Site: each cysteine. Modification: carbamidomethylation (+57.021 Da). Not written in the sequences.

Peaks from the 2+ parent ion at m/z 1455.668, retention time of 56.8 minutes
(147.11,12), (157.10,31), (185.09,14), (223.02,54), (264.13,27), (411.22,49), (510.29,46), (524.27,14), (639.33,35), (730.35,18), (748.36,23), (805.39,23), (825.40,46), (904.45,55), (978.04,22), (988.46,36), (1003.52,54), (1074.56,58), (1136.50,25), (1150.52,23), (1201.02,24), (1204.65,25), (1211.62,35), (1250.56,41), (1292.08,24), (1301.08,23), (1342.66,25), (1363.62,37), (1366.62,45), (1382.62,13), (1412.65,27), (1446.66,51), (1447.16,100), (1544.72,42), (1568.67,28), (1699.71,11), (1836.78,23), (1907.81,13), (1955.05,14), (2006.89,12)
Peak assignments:
- y1, 147.11
- y3, 411.22
- y4, 510.29
- y5, 639.33
- y7, 825.40
- y8, 988.46
- y11, 1366.62
- y13, 1568.67
- y14, 1699.71
- y15, 1836.78
- y16, 1907.81
- y17, 2006.89
- y20++, 1150.52
- y24++, 1363.62
- b2, 185.09
- b5, 524.27
- b7, 748.36
- b8, 805.39
- b9, 904.45
- b10, 1003.52
- b11, 1074.56
- b12, 1211.62
- b13, 1342.66
- b15, 1544.72
- b21++, 1136.50
- b22++, 1201.02
- b23++, 1250.56
- b24++, 1301.08
- b25++, 1382.62
- b3-H2O, 264.13
- b7-H2O, 730.35
- b24-H2O++, 1292.08
- a2, 157.10
- prec-H2O++, 1446.66
- prec-NH3++, 1447.16
Possible peptides:
- SPPEISHGVVAHMSDSYQYGEEVTYK, 0.99
Theoretical neutral mass: 2909.3178 Da
Explained intensity: 89%
Organism: Homo sapiens
Measured neutral mass: 2909.321 Da

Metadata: This one is from Homo sapiens. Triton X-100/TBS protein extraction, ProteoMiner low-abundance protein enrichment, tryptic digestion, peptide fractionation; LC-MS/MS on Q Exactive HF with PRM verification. Sample conditions: material: kidney tissue; method: LC-MS/MS, Q Exactive HF. The proteins underwent trypsin digestion. Fragmentation mode: HCD.